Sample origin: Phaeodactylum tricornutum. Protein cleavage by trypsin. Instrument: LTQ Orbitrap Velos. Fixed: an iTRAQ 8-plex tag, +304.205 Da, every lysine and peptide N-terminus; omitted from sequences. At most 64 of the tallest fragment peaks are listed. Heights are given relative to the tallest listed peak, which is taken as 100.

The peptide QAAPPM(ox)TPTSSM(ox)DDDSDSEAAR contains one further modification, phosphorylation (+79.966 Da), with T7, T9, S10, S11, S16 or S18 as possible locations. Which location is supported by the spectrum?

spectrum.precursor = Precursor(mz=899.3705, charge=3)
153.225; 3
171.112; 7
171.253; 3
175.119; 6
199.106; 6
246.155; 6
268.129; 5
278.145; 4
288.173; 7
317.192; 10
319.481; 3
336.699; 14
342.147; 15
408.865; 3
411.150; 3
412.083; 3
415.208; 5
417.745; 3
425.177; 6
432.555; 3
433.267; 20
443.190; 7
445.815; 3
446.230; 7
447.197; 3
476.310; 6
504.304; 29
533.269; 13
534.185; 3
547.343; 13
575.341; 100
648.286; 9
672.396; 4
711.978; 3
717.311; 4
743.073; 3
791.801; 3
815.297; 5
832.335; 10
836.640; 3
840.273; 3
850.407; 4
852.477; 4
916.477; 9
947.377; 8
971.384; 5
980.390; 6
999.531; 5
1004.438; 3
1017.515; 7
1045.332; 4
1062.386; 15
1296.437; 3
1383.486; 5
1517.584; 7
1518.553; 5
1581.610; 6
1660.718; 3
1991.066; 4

S16, not S18, is consistent with y5 at 533.269 and y6 at 648.286. Putting the modification on S16 matches y7 at 815.297 and y9 at 1045.332; putting it on S11 does not. Agreement with y7 at 815.297 and y9 at 1045.332 is found for S16 but not for S10. The modified residue is S16: QAAPPM(ox)TPTSSM(ox)DDDS(ph)DSEAAR.

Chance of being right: 99%
Fragment ions:
int TP-CO 171.112
y1 175.119
int TP 199.106
y2 246.155
y3 317.192
int PPM(ox) 342.147
b1 433.267
int PPM(ox)T 443.190
y4 446.230
a2 476.310
b2 504.304
y5 533.269
a3 547.343
b3 575.341
y6 648.286
b4 672.396
y7-H3PO4 717.311
y7 815.297
y8-H3PO4 832.335
y15 2+ 840.273
b6-CH4SO 852.477
b6 916.477
y9-H3PO4 947.377
b7-H2O 999.531
b7 1017.515
y9 1045.332
y10-H3PO4 1062.386
y12-H3PO4 1296.437
y13-H3PO4 1383.486
y15-H3PO4 1581.610